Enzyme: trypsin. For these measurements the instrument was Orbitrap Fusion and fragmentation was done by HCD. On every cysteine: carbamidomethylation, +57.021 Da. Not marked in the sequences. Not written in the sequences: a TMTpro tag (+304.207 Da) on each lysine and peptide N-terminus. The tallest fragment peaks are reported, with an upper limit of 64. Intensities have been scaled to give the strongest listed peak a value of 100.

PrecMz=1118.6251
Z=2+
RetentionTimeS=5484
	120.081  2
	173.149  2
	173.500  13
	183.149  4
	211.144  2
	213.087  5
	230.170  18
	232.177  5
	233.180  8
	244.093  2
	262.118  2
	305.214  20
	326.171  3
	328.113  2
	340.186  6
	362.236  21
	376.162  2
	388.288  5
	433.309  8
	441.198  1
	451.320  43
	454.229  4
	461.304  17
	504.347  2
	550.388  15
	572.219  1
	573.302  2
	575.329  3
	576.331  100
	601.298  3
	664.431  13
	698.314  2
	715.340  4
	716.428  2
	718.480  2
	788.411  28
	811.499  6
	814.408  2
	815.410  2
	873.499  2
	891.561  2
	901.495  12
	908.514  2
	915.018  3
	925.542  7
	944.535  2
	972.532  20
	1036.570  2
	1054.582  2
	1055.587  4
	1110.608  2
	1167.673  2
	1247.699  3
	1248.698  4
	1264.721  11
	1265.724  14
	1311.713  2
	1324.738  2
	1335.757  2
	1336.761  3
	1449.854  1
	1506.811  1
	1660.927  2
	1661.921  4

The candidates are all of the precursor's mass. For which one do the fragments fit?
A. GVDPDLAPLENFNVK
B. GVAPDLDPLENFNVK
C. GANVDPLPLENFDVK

Answer: A
Match counts for b and y ions: 17 for A, 12 for B and 5 for C.

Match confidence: high
Ion assignments:
120.08: imm F
183.15: int(PL-CO)
211.14: int(PL)
213.09: int(DP)
244.09: int(EN)
262.12: int(NF)
305.21: cleaved tag
326.17: int(PDL)
328.11: int(DPD)
340.19: int(PLE)
362.24: b1
376.16: int(NFN)
433.31: a2
441.20: int(DPDL)
451.32: y1
454.23: int(PLEN)
461.30: b2
550.39: y2
575.33: y7-H2O++
576.33: b3
601.30: int(PLENF)
664.43: y3
715.34: int(PLENFN)
788.41: b5
811.50: y4
873.50: a6
901.50: b6
908.51: y5-NH3
925.54: y5
944.54: a7
972.53: b7
1036.57: y6-H2O
1054.58: y6
1167.67: y7
1247.70: y8-NH3
1248.70: y8-NH3 13C
1264.72: y8
1265.72: y8 13C
1311.71: b10
1335.76: y9
1660.93: y12